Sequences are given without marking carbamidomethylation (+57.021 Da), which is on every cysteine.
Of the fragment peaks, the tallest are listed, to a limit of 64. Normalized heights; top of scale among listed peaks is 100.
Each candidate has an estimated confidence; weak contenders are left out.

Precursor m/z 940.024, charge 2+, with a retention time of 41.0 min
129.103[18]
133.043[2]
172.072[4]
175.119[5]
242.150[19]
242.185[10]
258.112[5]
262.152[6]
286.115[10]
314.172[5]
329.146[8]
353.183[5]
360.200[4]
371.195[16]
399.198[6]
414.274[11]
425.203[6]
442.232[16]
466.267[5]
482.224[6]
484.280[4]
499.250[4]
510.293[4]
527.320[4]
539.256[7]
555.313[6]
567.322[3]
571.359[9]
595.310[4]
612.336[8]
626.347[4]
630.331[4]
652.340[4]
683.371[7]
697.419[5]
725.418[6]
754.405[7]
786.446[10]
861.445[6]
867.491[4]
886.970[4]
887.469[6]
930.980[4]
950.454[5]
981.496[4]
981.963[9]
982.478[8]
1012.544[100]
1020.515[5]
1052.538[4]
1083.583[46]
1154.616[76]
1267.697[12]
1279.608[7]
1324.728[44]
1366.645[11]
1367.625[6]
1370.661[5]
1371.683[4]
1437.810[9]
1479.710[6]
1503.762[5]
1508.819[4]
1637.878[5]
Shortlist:
* LQEALGIAAPEGSAPIVSR (0.50)
* LQEALGLAAPEGSAPIVSR (0.50)
The I/L forms fit the peaks equally well.
Measured neutral mass: 1878.033 Da
Fragment ions (best match): 175.119: y(1), 242.150: b(2), 262.152: y(2), 314.172: internal EAL, 329.146: internal QEA, 353.183: b(3)-H2O, 371.195: b(3), 425.203: b(4)-NH3, 442.232: b(4), 527.320: a(5), 555.313: b(5), 571.359: y(5), 595.310: b(6)-NH3, 612.336: b(6), 725.418: b(7), 786.446: y(8), 867.491: b(9), 1012.544: y(10), 1083.583: y(11), 1154.616: y(12), 1267.697: y(13), 1324.728: y(14), 1437.810: y(15), 1637.878: y(17)

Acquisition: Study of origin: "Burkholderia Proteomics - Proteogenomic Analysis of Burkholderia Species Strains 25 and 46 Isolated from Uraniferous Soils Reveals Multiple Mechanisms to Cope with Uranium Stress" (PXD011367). Species sampled: Burkholderia sp. H5.7(2011). The sample: strain: SRS-46; genome: SAMN08567954; material: cells; treatment: uranyl nitrate; dose: 1000 µM uranium; time: 1 day; medium: 4 M medium with 0.04% yeast extract. Protein cleavage by trypsin. The experiment used Q Exactive as its mass spectrometer.